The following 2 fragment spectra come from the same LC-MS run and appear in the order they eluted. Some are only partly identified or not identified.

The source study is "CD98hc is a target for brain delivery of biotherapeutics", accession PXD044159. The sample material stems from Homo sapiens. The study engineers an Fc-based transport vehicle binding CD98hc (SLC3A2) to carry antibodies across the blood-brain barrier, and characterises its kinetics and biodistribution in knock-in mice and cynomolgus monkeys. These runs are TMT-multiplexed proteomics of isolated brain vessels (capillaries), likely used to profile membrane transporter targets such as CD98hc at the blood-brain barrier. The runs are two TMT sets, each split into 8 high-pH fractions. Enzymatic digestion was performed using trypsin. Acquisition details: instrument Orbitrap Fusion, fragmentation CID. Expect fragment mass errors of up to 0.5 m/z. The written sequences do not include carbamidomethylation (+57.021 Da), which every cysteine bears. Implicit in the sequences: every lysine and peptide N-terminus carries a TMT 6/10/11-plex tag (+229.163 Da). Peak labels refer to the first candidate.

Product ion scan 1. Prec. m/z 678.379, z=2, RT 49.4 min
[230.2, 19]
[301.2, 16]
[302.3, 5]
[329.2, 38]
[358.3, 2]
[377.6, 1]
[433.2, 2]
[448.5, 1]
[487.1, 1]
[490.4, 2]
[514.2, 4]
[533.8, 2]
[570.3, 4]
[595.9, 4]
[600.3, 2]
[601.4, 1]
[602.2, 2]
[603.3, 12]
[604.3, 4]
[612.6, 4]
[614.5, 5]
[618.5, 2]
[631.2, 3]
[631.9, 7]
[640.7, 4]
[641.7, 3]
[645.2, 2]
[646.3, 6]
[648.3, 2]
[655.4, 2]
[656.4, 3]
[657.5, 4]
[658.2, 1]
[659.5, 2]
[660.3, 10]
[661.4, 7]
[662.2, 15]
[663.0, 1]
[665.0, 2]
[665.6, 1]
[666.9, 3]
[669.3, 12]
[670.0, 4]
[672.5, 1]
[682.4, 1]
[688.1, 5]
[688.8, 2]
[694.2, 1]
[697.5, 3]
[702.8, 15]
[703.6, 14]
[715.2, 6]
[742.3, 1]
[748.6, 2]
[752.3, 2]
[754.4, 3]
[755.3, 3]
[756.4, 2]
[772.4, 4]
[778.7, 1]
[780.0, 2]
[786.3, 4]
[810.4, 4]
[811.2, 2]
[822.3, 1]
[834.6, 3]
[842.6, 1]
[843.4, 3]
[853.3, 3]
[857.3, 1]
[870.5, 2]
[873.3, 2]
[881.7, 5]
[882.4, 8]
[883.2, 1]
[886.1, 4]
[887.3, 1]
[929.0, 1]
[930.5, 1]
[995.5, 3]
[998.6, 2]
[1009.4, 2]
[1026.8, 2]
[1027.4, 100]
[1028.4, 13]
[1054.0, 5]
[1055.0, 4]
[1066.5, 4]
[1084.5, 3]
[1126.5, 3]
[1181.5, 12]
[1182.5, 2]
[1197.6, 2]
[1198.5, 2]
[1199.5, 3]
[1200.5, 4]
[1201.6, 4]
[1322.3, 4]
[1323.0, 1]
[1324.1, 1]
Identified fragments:
786.3 → y7
873.3 → y8 +S
1027.4 → y10 +PG
514.2 → y10 2+
329.2 → b1 +V
882.4 → b7
995.5 → b8 +L
1066.5 → b9 +A
1181.5 → b10 +N[Deamidated]
1009.4 → y10-H2O
301.2 → a1
669.3 → precursor-H2O 2+
883.2 → b7 isotope
1028.4 → y10 isotope
1182.5 → b10 isotope
Peptide matches:
1. VPGSPTNLAN[Deamidated]R | very strong, 99%
Mods: deamidation on N10 | Protein: Basement membrane-specific heparan sulfate proteoglycan core protein (HSPG2, P98160) | Neutral mass: 1354.743 Da

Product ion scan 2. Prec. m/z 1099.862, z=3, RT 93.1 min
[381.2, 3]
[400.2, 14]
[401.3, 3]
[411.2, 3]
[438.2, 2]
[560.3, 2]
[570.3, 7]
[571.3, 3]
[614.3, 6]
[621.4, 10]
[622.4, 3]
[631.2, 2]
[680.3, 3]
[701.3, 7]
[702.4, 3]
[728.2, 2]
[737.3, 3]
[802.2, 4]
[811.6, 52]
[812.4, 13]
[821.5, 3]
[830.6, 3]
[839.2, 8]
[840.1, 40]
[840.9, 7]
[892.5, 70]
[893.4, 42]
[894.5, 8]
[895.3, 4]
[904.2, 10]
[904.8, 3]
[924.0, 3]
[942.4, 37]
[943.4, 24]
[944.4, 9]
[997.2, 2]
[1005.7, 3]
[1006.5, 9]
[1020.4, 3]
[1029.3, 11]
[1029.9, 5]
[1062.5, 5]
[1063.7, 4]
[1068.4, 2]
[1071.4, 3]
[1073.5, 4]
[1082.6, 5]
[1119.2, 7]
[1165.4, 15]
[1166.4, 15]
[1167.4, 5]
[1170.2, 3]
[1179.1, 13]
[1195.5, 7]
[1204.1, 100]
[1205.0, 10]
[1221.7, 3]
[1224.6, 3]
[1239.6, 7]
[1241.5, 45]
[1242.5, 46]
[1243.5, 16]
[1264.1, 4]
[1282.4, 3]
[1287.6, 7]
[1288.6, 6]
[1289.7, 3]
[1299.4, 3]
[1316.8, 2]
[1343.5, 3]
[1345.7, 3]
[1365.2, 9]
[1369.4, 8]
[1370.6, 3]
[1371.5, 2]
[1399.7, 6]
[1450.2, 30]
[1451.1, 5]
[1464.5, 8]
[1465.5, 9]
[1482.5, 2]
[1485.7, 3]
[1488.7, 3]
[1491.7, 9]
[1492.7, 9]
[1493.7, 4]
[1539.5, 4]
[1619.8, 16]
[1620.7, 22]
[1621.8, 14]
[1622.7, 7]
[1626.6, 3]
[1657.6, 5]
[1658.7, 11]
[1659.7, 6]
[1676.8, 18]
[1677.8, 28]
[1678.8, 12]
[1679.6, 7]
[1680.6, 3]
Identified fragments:
614.3 → y6
701.3 → y7 +S
942.4 → y10 +P[Oxidation]GA
1071.4 → y11 +E
1241.5 → y13 +P[Oxidation]G
621.4 → y13 2+
811.6 → y17 2+
840.1 → y18 2+ +G
904.2 → y19 2+ +Q
400.2 → b2 +GL
570.3 → b4 +P[Oxidation]G
821.5 → b7 +PPG
892.5 → b8 +A
1062.5 → b10 +P[Oxidation]G
1287.6 → b12 +PQ
1491.7 → b14 +GF
1619.8 → b15 +Q
1676.8 → b16 +G
839.2 → b16 2+
1029.3 → b20 2+
401.3 → b2 isotope
571.3 → b4 isotope
702.4 → y7 isotope
893.4 → b8 isotope
943.4 → y10 isotope
1288.6 → b12 isotope
1492.7 → b14 isotope
Peptide matches:
1. GLP[Oxidation]GPPGAP[Oxidation]GPQGFQGPPGEP[Oxidation]GEP[Oxidation]GASGPMGPR | weak, 60%
2. GLPGPP[Oxidation]GAP[Oxidation]GPQGFQGPPGEP[Oxidation]GEP[Oxidation]GASGPMGPR | very weak, 10%
Same sequence; the site is what is uncertain.
Neutral mass: 3296.564 Da